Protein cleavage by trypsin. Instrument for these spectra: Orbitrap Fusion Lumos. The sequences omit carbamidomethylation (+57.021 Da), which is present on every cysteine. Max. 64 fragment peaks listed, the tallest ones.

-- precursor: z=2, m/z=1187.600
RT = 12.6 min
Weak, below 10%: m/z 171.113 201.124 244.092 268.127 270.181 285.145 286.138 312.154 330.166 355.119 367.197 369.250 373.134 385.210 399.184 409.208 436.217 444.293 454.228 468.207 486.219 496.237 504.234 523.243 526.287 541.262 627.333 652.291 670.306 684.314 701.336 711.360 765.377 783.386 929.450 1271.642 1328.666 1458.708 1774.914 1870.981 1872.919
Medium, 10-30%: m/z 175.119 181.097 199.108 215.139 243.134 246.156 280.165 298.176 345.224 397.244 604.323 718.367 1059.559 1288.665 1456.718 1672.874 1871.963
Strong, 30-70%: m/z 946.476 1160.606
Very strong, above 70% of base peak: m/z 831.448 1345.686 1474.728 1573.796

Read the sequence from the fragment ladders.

For the precursor at m/z 1187.600 in charge state 2+, the neutral mass is 2373.185 Da.

y series, read from the C-terminus, starting from water plus a proton (19.018):
y1 175.119: +156.101 = R
y2 246.156: +71.037 = A
y3 345.224: +99.068 = V
y4 444.293: +99.069 = V
y5 604.323: +160.030 = C(+57.02)
y6 718.367: +114.044 = N
y7 831.448: +113.081 = L/I
y8 946.476: +115.028 = D
y9 1059.559: +113.083 = L/I
y10 1160.606: +101.047 = T
y11 1288.665: +128.059 = Q
y12 1345.686: +57.021 = G
y13 1474.728: +129.042 = E
y14 1573.796: +99.068 = V
y15 1672.874: +99.078 = V
y17 1870.981: +198.107 = maybe P + T; order not shown
Mass difference, last y ion to MH+: 503.21 = a gap, left open

Series: b; read from: N-terminus; start: a proton (1.007):
b2 243.134: +242.127 = maybe E + L/I, or K + N; order not shown
b3 330.166: +87.032 = S
b5 504.234: +174.068 = a mass that would fit S + S

Reading, N- to C-terminus: <242.127>S<174.068><198.107>VVEGQTLDLNCVVAR (unresolved stretches are given as masses). L = Leu or Ile.

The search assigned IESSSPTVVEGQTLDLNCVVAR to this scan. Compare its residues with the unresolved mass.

242.127 Da is IE, whose residues add up to 242.127.
174.068 Da is SS, whose residues add up to 174.064.
198.107 Da is PT, whose residues add up to 198.100.
Whole peptide: calculated 2373.185 Da, measured 2373.185.

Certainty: 99%
Marked peaks: VA internal at 171.113, y1 at 175.119, PT-18 internal at 181.097, PT internal at 199.108, TV internal at 201.124, a2 at 215.139, b2 at 243.134, y2 at 246.156, SPT-18 internal at 268.127, VVA internal at 270.181, PTV-18 internal at 280.165, SPT internal at 286.138, PTV internal at 298.176, b3-18 at 312.154, b3 at 330.166, y3 at 345.224, SPTV internal at 385.210, PTVV internal at 397.244, b4-18 at 399.184, y4 at 444.293, b5-18 at 486.219, b5 at 504.234, PTVVE internal at 526.287, y5 at 604.323, b7-18 at 684.314, y6-17 at 701.336, y6 at 718.367, b8-18 at 783.386, y7 at 831.448, y8-17 at 929.450, y8 at 946.476, y9 at 1059.559, y10 at 1160.606, y11-17 at 1271.642, y11 at 1288.665, y12-17 at 1328.666, y12 at 1345.686, y13-18 at 1456.718, y13 at 1474.728, y14 at 1573.796, y15 at 1672.874, y17 at 1870.981